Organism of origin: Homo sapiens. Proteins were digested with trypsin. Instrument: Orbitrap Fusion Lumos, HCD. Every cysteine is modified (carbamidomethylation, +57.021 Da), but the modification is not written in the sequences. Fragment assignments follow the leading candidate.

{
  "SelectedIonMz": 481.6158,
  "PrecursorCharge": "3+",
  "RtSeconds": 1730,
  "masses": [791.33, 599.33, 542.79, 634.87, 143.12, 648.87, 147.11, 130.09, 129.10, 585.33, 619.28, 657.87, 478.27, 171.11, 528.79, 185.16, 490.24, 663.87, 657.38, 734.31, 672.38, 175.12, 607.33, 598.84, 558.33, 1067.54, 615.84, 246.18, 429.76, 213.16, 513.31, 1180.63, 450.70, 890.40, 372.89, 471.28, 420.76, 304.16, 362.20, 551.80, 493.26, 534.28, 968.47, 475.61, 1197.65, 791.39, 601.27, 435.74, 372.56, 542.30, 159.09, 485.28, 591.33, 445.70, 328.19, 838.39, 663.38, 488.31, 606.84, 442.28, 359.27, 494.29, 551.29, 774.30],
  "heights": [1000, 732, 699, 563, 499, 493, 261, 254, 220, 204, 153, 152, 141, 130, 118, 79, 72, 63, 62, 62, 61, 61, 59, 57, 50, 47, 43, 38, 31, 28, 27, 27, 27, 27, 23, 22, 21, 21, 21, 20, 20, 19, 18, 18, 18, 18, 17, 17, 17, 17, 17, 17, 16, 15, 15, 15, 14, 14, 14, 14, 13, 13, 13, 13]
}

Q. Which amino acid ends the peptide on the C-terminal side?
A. Lysine, i.e. K.

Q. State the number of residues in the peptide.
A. A total of 12 residues.

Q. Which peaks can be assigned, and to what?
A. 129.10 = y(1)-H2O, 130.09 = y(1)-NH3, 147.11 = y(1), 185.16 = a(2), 213.16 = b(2), 246.18 = y(2), 328.19 = b(3), 359.27 = y(3), 372.56 = y(9)³⁺, 372.89 = y(9)³⁺+i, 420.76 = b(7)²⁺, 471.28 = y(4)-NH3, 475.61 = precursor-H2O³⁺, 478.27 = b(8)²⁺, 488.31 = y(4), 534.28 = b(9)-NH3²⁺, 542.79 = b(9)²⁺, 558.33 = y(9)²⁺, 599.33 = b(10)²⁺, 606.84 = y(10)-H2O²⁺, 607.33 = y(10)-NH3²⁺, 615.84 = y(10)²⁺, 648.87 = b(11)²⁺, 663.38 = y(11)-H2O²⁺, 663.87 = y(11)-NH3²⁺, 672.38 = y(11)²⁺, 1067.54 = b(9)-NH3, 1180.63 = b(10)-NH3, 1197.65 = b(10)

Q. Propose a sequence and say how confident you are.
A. VIDRLSRDELVK - firm, 99%